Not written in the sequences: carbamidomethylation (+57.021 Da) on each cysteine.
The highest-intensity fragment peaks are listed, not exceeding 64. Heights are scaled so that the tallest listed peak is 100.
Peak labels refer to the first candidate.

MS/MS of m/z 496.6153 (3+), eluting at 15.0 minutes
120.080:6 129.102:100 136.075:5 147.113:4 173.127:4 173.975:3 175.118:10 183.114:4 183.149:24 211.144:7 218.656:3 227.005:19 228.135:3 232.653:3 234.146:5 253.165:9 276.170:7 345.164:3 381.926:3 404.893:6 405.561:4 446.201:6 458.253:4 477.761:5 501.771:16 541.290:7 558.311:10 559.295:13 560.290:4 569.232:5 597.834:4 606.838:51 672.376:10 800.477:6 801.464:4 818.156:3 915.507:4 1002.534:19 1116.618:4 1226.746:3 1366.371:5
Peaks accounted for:
ion	m/z
y1	175.118
y4	559.295
y5	672.376
y6	800.477
y7	915.507
y7 2+	458.253
y8	1002.534
y8 2+	501.771
y9 2+	558.311
y10 2+	606.838
y10 3+	404.893
b2	276.170
y10-H2O 2+	597.834
Imm-F	120.080
Top candidate: FKPLSDKIQQQR
Match probability: 0.99
Elemental formula: C66H110N20O19; Precursor error: -1.0 ppm; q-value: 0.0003; Protein: Replication factor C subunit 4 (RFC4, P35249); Protein's organism: Homo sapiens; Precursor neutral mass: 1486.824 Da

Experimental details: Sampled organism(s): Homo sapiens. Sample conditions: treatment: bait: KAT6A-P300 fusion. The sample was digested using trypsin. Acquisition details: instrument Orbitrap Exploris 480, fragmentation HCD.